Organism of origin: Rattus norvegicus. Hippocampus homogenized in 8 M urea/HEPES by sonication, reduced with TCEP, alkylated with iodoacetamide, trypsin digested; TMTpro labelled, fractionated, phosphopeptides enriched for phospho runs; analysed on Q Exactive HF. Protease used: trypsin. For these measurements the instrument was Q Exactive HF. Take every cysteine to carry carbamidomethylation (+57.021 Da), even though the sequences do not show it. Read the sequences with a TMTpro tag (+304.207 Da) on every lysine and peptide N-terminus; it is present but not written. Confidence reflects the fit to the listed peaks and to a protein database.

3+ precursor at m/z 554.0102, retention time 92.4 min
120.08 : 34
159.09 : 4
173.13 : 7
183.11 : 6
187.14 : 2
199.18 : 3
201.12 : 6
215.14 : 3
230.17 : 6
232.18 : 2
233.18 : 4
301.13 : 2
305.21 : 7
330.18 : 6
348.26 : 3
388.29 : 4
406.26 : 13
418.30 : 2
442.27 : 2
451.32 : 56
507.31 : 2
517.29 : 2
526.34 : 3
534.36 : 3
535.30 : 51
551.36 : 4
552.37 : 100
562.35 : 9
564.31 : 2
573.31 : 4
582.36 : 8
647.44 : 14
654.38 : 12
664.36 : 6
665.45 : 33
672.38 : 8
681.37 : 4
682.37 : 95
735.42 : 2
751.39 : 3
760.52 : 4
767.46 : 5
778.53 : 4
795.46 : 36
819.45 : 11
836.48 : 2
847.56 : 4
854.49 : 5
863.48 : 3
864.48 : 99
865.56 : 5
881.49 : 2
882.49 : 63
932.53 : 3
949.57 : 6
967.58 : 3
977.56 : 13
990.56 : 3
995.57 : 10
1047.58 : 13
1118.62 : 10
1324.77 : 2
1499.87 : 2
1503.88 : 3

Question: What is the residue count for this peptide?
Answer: The peptide has 9 residues.

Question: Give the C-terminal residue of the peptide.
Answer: That is lysine (K).

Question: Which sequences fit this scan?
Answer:
#1 TEFLSLLTK (confident)

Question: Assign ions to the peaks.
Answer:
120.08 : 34 [immonium F]
159.09 : 4 [unassigned]
173.13 : 7 [int LS-CO]
183.11 : 6 [int LS-H2O]
187.14 : 2 [int LT-CO]
199.18 : 3 [unassigned]
201.12 : 6 [int LS]
215.14 : 3 [int LT]
230.17 : 6 [unassigned]
232.18 : 2 [unassigned]
233.18 : 4 [unassigned]
301.13 : 2 [unassigned]
305.21 : 7 [intact tag]
330.18 : 6 [unassigned]
348.26 : 3 [unassigned]
388.29 : 4 [unassigned]
406.26 : 13 [b1]
418.30 : 2 [unassigned]
442.27 : 2 [unassigned]
451.32 : 56 [y1]
507.31 : 2 [a2]
517.29 : 2 [b2-H2O]
526.34 : 3 [unassigned]
534.36 : 3 [y2-H2O]
535.30 : 51 [b2]
551.36 : 4 [unassigned]
552.37 : 100 [y2]
562.35 : 9 [unassigned]
564.31 : 2 [unassigned]
573.31 : 4 [unassigned]
582.36 : 8 [unassigned]
647.44 : 14 [y3-H2O]
654.38 : 12 [a3]
664.36 : 6 [b3-H2O]
665.45 : 33 [y3]
672.38 : 8 [unassigned]
681.37 : 4 [unassigned]
682.37 : 95 [b3]
735.42 : 2 [unassigned]
751.39 : 3 [unassigned]
760.52 : 4 [y4-H2O]
767.46 : 5 [a4]
778.53 : 4 [y4]
795.46 : 36 [b4]
819.45 : 11 [unassigned]
836.48 : 2 [unassigned]
847.56 : 4 [y5-H2O]
854.49 : 5 [a5]
863.48 : 3 [unassigned]
864.48 : 99 [b5-H2O]
865.56 : 5 [y5]
881.49 : 2 [unassigned]
882.49 : 63 [b5]
932.53 : 3 [unassigned]
949.57 : 6 [unassigned]
967.58 : 3 [a6]
977.56 : 13 [b6-H2O]
990.56 : 3 [unassigned]
995.57 : 10 [b6]
1047.58 : 13 [unassigned]
1118.62 : 10 [unassigned]
1324.77 : 2 [unassigned]
1499.87 : 2 [unassigned]
1503.88 : 3 [unassigned]

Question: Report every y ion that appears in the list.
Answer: y1, y2, y3, y4 and y5.

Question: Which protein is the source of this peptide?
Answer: Unconventional myosin-Ie (Myo1e, Q63356), residues 851 to 859.

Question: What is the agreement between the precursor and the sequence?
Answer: theoretical_mz=554.0107; error=-1.0 ppm.